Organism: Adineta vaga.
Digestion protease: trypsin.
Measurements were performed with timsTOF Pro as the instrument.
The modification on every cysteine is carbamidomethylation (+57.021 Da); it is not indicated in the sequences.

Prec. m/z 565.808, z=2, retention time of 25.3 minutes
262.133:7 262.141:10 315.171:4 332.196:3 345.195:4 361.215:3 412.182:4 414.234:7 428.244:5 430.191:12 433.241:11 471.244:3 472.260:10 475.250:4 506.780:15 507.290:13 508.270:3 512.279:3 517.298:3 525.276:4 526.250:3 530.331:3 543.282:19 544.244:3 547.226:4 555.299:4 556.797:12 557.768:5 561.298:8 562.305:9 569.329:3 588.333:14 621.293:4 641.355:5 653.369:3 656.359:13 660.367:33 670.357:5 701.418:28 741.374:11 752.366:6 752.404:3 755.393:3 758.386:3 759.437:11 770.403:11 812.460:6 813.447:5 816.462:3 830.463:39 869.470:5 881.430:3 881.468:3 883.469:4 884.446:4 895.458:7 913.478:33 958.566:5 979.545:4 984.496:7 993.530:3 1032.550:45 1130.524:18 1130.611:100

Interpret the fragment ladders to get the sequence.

Since the precursor at m/z 565.808 has charge 2+, its neutral mass is 1129.601 Da.

The y series goes from the C-terminus, and its starting value is water plus a proton (19.018):
y2 262.141: +243.123 = tentatively D + K, or R + S, order unknown
y4 475.250: +213.109 = tentatively G + R, or N + V, order unknown
y5 588.333: +113.083 = L/I
y6 701.418: +113.085 = L/I
y7 830.463: +129.045 = E
y8 958.566: +128.103 = K
Whole peptide (MH+) minus the last y ion: 172.04 = tentatively D + G, order unknown

Stepping through the b ions from the N-terminus, beginning from a proton (1.007):
b ion 430.191: +429.184 = a gap of unknown composition
b ion 543.282: +113.091 = L/I
b ion 656.359: +113.077 = L/I
b ion 770.403: +114.044 = N
b ion 869.470: +99.067 = V
b ion 984.496: +115.026 = D
From the last b ion up to MH+ less water: 128.10 = K

Result: {172.04}KELLNVDK, incomplete where a mass is shown. Leu and Ile weigh the same, so both are written L.

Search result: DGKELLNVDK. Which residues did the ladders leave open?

The gap of 172.04 is DG, calculated 172.048.
The whole peptide comes to 1129.598 Da, against 1129.601 measured.

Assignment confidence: very high
Fragment ions: y2 262.141, y4 475.250, y5 588.333, y6 701.418, y7 830.463, y8 958.566, b4 430.191, b5 543.282, b6 656.359, b7 770.403, b8 869.470, b9 984.496, y7-H2O 812.460, y7-NH3 813.447, b4-H2O 412.182, b5-NH3 526.250, b7-H2O 752.404, p-H2O++ 556.797, p 1130.611